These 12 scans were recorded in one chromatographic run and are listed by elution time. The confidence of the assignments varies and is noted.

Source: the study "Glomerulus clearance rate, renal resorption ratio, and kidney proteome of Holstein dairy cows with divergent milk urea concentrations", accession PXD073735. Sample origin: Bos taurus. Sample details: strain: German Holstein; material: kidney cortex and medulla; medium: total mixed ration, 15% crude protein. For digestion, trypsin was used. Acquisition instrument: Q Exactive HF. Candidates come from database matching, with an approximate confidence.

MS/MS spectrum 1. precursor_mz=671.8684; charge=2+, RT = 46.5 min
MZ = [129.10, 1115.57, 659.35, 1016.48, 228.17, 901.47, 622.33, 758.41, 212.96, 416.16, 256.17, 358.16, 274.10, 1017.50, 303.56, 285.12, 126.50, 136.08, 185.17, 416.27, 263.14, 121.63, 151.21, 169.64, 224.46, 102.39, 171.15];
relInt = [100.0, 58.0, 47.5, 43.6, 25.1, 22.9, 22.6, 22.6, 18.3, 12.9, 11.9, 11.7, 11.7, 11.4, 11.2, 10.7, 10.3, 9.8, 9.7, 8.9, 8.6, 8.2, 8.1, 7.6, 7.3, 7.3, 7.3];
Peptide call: VKVDE(me)VGGEALGR (highly likely, 90%)
Intensity explained: 49%
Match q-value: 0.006
Order not fixed by the main ion series: G7-E9, A10-R13
Labelled peaks: 228.17 [b2+]; 358.16 [int VDE(me)]; 416.27 [y4+]; 622.33 [y12++]; 659.35 [y7+]; 758.41 [y8+]; 901.47 [y9+]; 1016.48 [y10+]; 1115.57 [y11+]

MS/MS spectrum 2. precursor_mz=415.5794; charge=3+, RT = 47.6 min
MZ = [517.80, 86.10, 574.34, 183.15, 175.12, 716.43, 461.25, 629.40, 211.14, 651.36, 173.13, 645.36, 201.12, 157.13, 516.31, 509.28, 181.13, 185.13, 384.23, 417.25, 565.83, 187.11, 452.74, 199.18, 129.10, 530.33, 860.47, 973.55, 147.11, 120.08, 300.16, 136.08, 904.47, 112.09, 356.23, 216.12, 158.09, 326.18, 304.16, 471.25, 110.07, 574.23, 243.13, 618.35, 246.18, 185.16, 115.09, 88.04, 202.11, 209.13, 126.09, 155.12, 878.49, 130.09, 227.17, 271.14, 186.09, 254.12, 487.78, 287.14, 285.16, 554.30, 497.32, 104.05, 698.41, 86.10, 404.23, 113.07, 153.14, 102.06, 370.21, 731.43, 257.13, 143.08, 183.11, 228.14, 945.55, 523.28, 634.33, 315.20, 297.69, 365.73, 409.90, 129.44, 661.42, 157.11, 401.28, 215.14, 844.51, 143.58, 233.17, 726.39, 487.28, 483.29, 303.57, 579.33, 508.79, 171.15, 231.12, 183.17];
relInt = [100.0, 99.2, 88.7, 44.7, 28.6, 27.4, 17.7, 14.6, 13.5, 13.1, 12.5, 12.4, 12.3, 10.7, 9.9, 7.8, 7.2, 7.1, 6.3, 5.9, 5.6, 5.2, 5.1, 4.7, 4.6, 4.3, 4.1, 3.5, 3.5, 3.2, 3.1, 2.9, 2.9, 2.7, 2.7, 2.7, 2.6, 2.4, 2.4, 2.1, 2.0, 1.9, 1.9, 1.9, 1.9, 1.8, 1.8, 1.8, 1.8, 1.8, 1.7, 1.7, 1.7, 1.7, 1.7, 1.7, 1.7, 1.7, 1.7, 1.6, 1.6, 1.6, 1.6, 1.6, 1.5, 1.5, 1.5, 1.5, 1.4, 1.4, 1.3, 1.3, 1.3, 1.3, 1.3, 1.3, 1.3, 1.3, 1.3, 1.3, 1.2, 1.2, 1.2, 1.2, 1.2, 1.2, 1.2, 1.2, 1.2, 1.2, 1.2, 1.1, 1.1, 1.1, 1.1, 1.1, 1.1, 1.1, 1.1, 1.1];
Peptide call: PLINRPHLER (almost certain, 99%)
Intensity explained: 68%
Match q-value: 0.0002
Order not fixed by the main ion series: none
Labelled peaks: 86.10 [L/I immonium]; 102.06 [E immonium]; 110.07 [H immonium]; 112.09 [R-NH3 immonium]; 143.58 [y2-H2O++]; 157.11 [y1-H2O+]; 158.09 [y1-NH3+]; 175.12 [y1+]; 183.15 [a2+]; 199.18 [int LI-CO]; 209.13 [y3++]; 211.14 [b2+]; 215.14 [int LE-CO]; 227.17 [int LI]; 228.14 [int IN]; 243.13 [int LE]; 287.14 [y2-NH3+]; 297.69 [b5++]; 304.16 [y2+]; 326.18 [y5++]; 404.23 [y6++]; 409.90 [p-NH3+++]; 417.25 [y3+]; 452.74 [y7-NH3++]; 461.25 [y7++]; 497.32 [int LINR]; 508.79 [y8-H2O++]; 509.28 [y8-NH3++]; 517.80 [y8++]; 554.30 [y4+]; 565.83 [y9-NH3++]; 574.34 [y9++]; 634.33 [y5-NH3+]; 651.36 [y5+]; 904.47 [y7-NH3+]

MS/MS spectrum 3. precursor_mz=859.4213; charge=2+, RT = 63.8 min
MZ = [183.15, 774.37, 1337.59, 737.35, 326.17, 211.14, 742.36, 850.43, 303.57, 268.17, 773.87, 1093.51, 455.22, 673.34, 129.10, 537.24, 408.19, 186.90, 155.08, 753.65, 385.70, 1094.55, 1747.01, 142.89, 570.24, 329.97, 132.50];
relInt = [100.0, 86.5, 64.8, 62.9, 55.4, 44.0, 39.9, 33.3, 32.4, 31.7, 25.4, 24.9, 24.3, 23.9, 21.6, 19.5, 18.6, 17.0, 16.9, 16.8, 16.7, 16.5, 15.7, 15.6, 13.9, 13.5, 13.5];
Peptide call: GLPIDEN(deam)QLSLEM(ox)NK (more likely than not, 65%) / GLPIDENQ(deam)LSLEM(ox)NK (less likely, 30%)
The peaks do not settle the modification site.
Labelled peaks, assuming the first: 129.10 [y1-H2O+]; 268.17 [b3+]; 326.17 [int PID]; 408.19 [y3+]; 455.22 [int PIDE]; 537.24 [y4+]; 570.24 [int PIDEN(deam)]; 737.35 [y6+]; 742.36 [y13-CH4SO++]; 774.37 [y13++]; 850.43 [y7+]; 1093.51 [y9+]; 1337.59 [y11+]

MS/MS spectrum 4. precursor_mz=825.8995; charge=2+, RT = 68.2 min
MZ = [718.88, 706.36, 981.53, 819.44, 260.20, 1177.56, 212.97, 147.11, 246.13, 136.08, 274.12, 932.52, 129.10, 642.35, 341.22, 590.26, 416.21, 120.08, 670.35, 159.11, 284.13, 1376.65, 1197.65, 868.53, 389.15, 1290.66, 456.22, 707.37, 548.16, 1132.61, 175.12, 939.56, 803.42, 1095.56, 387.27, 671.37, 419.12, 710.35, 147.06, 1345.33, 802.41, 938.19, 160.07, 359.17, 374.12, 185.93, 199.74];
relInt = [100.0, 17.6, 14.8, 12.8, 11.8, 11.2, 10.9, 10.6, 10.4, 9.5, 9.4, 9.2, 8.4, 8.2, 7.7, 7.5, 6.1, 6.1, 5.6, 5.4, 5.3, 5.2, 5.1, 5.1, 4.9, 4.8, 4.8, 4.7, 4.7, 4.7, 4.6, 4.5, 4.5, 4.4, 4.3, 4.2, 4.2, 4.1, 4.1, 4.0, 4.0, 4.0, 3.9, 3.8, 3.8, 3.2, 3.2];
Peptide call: VC(pam)DEEALLGM(ox)DLVR with an M+1 precursor (almost certain, 99%)
Intensity explained: 30%
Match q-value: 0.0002
Order not fixed by the main ion series: V1-C2, E5-A6, G9-D11, L12-V13
Labelled peaks: 175.12 [y1+]; 246.13 [a2+]; 274.12 [b2+]; 387.27 [y3+]; 389.15 [b3+]; 419.12 [int C(pam)DE]; 642.35 [y6-CH4SO+]; 706.36 [y6+]; 802.41 [y7-NH3+]; 803.42 [y7-NH3+ isotope]; 819.44 [y7+]; 868.53 [y8-CH4SO+]; 932.52 [y8+]; 939.56 [y9-CH4SO+]; 1132.61 [y10+]; 1197.65 [y11-CH4SO+]; 1376.65 [y12+]

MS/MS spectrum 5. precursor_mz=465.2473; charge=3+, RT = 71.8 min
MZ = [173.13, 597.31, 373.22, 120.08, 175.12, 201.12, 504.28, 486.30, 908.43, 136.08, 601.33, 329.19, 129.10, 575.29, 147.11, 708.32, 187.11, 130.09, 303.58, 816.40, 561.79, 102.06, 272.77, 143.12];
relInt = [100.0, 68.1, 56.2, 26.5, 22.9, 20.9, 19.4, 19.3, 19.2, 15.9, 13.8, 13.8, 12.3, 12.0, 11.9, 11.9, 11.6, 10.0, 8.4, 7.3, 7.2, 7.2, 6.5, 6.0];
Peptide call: SLADLTAVDIPTR with a sodium ion in place of a proton (+21.982 Da) (unlocalised) (highly likely, 90%)
Labelled peaks: 173.13 [a2+]; 175.12 [y1+]; 187.11 [y3++]; 201.12 [b2+]; 373.22 [y3+]; 486.30 [y4+]; 504.28 [y9++]; 561.79 [y10++]; 597.31 [y11++]; 908.43 [b9+]

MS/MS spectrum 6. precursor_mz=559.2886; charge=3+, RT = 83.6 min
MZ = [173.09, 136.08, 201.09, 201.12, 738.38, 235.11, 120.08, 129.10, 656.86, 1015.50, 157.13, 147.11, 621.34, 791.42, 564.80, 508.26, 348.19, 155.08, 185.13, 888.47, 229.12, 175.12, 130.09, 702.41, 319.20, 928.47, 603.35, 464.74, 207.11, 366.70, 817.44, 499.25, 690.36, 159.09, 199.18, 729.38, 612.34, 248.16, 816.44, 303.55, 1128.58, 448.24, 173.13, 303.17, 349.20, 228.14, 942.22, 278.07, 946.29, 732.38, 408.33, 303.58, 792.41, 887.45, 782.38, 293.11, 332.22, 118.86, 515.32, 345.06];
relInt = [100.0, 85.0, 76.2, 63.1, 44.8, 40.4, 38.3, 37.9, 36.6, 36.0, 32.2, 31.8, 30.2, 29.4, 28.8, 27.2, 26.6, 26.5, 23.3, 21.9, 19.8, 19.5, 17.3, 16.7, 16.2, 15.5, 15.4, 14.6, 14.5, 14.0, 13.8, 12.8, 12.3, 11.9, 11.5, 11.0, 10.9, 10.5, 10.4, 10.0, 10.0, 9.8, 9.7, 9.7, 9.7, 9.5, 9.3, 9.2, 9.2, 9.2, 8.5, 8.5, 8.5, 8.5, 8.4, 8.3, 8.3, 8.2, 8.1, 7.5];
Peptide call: AEYALLSHTLEEATK (almost certain, 99%)
Intensity explained: 71%
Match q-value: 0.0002
Order not fixed by the main ion series: A1-E2, L10-E11
Labelled peaks: 129.10 [y1-H2O+]; 130.09 [y1-NH3+]; 136.08 [Y immonium]; 147.11 [y1+]; 157.13 [int AL-CO]; 173.09 [a2+]; 173.13 [int LS-CO]; 185.13 [int AL]; 201.09 [b2+]; 201.12 [int LS]; 207.11 [int YA-CO]; 235.11 [int YA]; 248.16 [y2+]; 319.20 [y3+]; 348.19 [int YAL]; 448.24 [y4+]; 464.74 [y8++]; 499.25 [y9-H2O++]; 508.26 [y9++]; 564.80 [y10++]; 612.34 [y11-H2O++]; 621.34 [y11++]; 656.86 [y12++]; 690.36 [y6+]; 729.38 [y13-H2O++]; 738.38 [y13++]; 791.42 [y7+]; 928.47 [y8+]; 1015.50 [y9+]; 1128.58 [y10+]

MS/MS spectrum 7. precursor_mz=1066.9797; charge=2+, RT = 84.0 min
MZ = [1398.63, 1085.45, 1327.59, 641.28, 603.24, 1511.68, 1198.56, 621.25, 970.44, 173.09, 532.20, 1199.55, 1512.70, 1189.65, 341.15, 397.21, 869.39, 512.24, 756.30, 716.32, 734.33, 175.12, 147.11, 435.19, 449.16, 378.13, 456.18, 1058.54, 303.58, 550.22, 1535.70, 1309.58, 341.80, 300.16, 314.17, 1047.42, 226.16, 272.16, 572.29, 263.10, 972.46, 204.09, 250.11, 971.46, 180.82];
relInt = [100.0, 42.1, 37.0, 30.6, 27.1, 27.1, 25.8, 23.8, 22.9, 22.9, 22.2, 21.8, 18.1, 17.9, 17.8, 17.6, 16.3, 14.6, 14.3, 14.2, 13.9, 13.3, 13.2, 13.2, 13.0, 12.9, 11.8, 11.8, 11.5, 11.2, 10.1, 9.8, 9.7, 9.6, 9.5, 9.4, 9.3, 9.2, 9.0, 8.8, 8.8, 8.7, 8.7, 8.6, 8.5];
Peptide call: YLSESGPM(ox)PYKERNC(pam)DR with an M+1 precursor (about even, 45%)
Labelled peaks: 175.12 [y1+]; 716.32 [b7-H2O+]; 734.33 [b7+]; 970.44 [b16-H2O++]; 1398.63 [b12+]

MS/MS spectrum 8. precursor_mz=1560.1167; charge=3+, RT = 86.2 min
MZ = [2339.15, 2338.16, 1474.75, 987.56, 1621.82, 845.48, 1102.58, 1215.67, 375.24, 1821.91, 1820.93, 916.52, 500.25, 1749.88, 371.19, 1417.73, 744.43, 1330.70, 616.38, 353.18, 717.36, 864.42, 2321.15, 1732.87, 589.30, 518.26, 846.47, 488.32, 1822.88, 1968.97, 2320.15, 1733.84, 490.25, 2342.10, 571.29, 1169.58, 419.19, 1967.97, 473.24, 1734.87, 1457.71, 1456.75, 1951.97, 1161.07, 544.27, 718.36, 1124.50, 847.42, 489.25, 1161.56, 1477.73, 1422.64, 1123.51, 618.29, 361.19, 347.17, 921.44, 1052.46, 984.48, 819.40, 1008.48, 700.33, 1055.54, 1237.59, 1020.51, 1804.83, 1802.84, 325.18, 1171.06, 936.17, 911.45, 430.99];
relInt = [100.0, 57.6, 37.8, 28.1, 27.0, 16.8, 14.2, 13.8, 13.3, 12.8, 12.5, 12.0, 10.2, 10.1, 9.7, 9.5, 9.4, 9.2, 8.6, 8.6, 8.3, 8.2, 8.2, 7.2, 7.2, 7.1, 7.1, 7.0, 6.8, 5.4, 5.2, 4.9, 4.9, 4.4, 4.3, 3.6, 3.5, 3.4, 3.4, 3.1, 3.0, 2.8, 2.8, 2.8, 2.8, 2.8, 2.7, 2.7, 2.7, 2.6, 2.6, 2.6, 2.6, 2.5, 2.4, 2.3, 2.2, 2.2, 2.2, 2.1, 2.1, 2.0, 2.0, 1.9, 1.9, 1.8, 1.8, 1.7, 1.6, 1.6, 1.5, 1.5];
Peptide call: not identified

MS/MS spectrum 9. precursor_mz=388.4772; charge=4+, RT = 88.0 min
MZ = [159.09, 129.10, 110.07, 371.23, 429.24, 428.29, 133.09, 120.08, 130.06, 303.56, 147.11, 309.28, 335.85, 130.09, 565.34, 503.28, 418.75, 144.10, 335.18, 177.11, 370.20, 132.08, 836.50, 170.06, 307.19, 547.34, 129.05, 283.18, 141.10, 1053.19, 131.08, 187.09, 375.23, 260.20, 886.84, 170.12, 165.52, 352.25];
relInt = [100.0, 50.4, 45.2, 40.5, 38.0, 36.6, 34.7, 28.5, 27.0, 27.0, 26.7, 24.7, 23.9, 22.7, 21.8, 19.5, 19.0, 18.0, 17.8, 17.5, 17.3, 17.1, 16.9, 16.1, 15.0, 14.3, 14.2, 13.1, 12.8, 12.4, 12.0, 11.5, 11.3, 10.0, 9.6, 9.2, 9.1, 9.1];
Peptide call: KGSVGVWSAIHPALK with an M+1 precursor (almost certain, 99%)
Intensity explained: 50%
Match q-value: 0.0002
Order not fixed by the main ion series: K1-G5, V6-W7, A9-I10, P12-A13
Labelled peaks: 110.07 [H immonium]; 129.10 [y1-H2O+]; 130.09 [y1-NH3+]; 147.11 [y1+]; 159.09 [W immonium]; 260.20 [y2+]; 283.18 [y5++]; 375.23 [y7++]; 418.75 [y8++]; 428.29 [y4+]; 429.24 [b5+]; 503.28 [y9-NH3++]; 565.34 [y5+]; 836.50 [y8+]

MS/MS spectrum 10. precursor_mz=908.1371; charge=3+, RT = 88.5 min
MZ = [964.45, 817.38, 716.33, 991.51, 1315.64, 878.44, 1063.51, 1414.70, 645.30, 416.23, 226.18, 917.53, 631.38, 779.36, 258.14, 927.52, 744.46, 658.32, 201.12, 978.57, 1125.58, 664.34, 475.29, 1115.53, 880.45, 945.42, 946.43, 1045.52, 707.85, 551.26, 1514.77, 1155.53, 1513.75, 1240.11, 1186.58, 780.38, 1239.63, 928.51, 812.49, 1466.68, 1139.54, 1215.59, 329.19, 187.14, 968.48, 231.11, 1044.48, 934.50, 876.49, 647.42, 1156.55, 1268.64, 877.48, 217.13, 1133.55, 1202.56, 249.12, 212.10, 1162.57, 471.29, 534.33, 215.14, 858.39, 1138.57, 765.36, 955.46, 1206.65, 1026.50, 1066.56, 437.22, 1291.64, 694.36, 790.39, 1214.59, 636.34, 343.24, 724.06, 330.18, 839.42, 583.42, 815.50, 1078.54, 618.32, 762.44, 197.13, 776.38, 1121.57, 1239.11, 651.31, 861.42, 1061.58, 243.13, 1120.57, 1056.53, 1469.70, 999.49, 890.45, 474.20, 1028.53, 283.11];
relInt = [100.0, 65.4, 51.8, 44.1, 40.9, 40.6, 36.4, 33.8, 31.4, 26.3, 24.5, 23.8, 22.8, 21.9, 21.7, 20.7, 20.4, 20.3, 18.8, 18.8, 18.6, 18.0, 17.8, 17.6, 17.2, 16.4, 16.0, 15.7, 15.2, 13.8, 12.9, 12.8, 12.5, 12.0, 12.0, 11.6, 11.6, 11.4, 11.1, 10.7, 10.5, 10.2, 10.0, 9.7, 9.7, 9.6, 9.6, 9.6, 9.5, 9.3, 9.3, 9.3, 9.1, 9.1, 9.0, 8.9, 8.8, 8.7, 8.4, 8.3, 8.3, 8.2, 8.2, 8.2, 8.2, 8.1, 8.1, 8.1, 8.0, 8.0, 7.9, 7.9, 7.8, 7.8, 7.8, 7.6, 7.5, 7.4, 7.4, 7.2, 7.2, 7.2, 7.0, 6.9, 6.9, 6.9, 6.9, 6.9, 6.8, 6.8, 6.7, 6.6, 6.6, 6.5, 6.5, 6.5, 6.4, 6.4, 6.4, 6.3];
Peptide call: FPPLYSSYAELDTIM(ox)YALGVGASIK (highly likely, 90%)
Intensity explained: 14%
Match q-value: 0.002
Order not fixed by the main ion series: F1-P2, P3-Y5, S6-Y8, D12-I14, G19-V20, G21-K25
Labelled peaks: 201.12 [y4-NH3++]; 217.13 [a2+]; 475.29 [y5+]; 618.32 [b5+]; 631.38 [y7+]; 744.46 [y8+]; 815.50 [y9+]; 955.46 [b8+]; 978.57 [y10+]; 1026.50 [b9+]; 1125.58 [y11+]; 1155.53 [b10+]; 1239.63 [y23++]; 1268.64 [b11+]; 1466.68 [b13-H2O+]

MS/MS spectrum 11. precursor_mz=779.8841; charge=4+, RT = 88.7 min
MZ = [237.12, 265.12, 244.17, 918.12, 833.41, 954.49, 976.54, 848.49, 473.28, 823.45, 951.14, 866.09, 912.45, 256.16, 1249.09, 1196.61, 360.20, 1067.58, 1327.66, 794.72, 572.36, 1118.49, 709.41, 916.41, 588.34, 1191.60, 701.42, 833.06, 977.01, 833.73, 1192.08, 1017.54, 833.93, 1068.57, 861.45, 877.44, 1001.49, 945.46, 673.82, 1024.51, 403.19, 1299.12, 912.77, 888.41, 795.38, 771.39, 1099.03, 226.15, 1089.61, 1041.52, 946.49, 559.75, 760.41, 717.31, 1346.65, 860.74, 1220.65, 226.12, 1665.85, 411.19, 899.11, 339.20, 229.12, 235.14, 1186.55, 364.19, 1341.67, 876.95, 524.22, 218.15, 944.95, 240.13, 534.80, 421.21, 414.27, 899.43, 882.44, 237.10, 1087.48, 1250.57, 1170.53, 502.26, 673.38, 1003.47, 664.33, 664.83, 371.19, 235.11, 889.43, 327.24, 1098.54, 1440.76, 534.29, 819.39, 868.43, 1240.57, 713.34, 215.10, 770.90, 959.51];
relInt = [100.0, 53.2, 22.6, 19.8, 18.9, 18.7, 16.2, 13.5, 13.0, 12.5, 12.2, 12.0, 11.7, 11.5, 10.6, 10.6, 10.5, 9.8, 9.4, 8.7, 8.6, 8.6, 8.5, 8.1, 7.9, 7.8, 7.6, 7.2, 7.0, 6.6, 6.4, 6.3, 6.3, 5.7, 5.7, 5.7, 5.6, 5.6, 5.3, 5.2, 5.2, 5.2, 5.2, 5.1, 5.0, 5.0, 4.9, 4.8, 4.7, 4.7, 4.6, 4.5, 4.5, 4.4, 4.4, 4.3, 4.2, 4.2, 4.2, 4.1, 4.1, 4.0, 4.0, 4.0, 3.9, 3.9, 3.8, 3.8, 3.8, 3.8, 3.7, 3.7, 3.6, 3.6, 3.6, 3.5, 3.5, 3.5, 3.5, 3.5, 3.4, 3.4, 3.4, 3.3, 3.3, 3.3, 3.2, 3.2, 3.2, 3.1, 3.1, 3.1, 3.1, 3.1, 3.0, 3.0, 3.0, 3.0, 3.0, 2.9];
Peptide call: TYVGVVDGEDEKASPQ(deam)LMEIMNHVLGQR (more likely than not, 80%) / TYVGVVDGEDEKASPQLMEIMNHVLGQR with an M+1 precursor (less likely, 10%)
The 1 Da shift has two readings: isotope or deamidation.
Labelled peaks, assuming the first: 215.10 [int VD]; 237.12 [a2+]; 256.16 [int VGV]; 265.12 [b2+]; 360.20 [y3+]; 364.19 [b3+]; 371.19 [int GVVD]; 403.19 [b4-H2O+]; 421.21 [b4+]; 473.28 [y4+]; 502.26 [b5-H2O+]; 534.29 [y9++]; 572.36 [y5+]; 664.33 [y11++]; 709.41 [y6+]; 717.31 [b14-NH3++]; 823.45 [y7+]; 833.93 [y14++]; 868.43 [y15-H2O++]; 877.44 [y15++]; 899.43 [y24+++]; 954.49 [y8+]; 977.01 [y17++]; 1041.52 [y18++]; 1067.58 [y9+]; 1099.03 [y19++]; 1192.08 [y21++]; 1196.61 [y10+]; 1240.57 [y22-H2O++]; 1299.12 [y23++]; 1327.66 [y11+]; 1440.76 [y12+]

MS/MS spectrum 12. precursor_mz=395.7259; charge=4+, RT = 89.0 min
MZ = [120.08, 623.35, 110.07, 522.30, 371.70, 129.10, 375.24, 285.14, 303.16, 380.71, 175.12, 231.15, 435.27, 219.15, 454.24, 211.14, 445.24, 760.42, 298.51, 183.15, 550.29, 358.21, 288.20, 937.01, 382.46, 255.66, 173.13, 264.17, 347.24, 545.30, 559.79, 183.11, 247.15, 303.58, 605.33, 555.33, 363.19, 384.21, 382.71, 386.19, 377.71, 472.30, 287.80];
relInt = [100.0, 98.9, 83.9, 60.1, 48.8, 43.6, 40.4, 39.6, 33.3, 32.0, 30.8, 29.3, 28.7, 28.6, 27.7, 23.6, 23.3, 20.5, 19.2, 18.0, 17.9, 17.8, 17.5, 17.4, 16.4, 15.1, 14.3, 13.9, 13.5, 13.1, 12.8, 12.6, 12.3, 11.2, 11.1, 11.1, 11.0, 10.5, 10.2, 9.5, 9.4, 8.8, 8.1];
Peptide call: KVFPTVFHTSFIR with an M+1 precursor (almost certain, 99%)
Intensity explained: 73%
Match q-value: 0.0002
Order not fixed by the main ion series: K1-F3, T5-V6
Labelled peaks: 110.07 [H immonium]; 120.08 [F immonium]; 175.12 [y1+]; 211.14 [b2-NH3+]; 219.15 [int VF-CO]; 247.15 [int VF]; 285.14 [int FH]; 288.20 [y2+]; 303.16 [y7+++]; 347.24 [a3+]; 358.21 [b3-NH3+]; 371.70 [y6-H2O++]; 375.24 [b3+]; 380.71 [y6++]; 384.21 [int VFH]; 435.27 [y3+]; 445.24 [y7-H2O++]; 454.24 [y7++]; 472.30 [b4+]; 522.30 [y4+]; 545.30 [y9-H2O++]; 555.33 [b5-H2O+]; 623.35 [y5+]; 760.42 [y6+]